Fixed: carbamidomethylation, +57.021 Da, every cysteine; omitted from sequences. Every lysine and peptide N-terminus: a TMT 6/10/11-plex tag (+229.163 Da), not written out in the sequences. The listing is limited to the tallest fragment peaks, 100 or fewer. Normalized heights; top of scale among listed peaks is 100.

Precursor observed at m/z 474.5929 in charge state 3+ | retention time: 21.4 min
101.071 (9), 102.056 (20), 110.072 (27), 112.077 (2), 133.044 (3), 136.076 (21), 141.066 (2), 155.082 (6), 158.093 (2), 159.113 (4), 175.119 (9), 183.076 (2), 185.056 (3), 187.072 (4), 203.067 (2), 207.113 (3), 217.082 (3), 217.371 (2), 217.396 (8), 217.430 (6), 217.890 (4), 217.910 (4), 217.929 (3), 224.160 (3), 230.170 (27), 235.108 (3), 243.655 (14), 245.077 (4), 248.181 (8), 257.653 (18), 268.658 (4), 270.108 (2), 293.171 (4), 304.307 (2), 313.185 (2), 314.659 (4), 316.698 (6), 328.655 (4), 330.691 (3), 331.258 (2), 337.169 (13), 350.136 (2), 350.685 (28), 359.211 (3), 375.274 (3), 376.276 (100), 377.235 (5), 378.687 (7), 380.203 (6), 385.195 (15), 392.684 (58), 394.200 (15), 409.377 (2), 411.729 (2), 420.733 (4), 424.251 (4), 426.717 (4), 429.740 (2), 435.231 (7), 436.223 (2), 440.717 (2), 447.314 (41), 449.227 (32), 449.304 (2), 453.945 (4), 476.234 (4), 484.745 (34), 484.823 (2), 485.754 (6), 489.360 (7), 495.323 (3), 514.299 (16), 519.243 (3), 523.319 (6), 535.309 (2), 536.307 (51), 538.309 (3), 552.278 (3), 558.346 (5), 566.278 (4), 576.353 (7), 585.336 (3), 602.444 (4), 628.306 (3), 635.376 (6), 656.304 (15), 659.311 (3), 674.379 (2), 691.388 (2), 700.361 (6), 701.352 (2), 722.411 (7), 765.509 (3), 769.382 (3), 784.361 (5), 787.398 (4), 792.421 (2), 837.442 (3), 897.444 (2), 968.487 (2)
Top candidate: FHADSVCK 0.99
Modified residues: only the fixed ones
Theoretical neutral mass: 1420.7539 Da
Explained intensity: 40%
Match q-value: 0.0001
Stretches of unproven order: none
Annotated peaks: 376.276 y1 | 536.307 y2 | 268.658 y2 2+ | 635.376 y3 | 722.411 y4 | 837.442 y5 | 377.235 b1 | 514.299 b2 | 257.653 b2 2+ | 585.336 b3 | 293.171 b3 2+ | 700.361 b4 | 350.685 b4 2+ | 787.398 b5 | 394.200 b5 2+ | 769.382 b5-H2O | 385.195 b5-H2O 2+ | 110.072 immonium H | 133.044 immonium C(cam) | 230.170 tag ion

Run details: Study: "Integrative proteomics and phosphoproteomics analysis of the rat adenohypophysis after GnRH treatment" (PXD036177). Organism: Rattus norvegicus. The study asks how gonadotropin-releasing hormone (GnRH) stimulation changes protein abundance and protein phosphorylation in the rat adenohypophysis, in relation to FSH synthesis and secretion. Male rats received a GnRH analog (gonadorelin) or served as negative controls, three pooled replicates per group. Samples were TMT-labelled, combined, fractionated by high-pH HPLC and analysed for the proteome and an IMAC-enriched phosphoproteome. Enzymatic digestion was performed using trypsin. These are HCD spectra acquired on Q Exactive HF.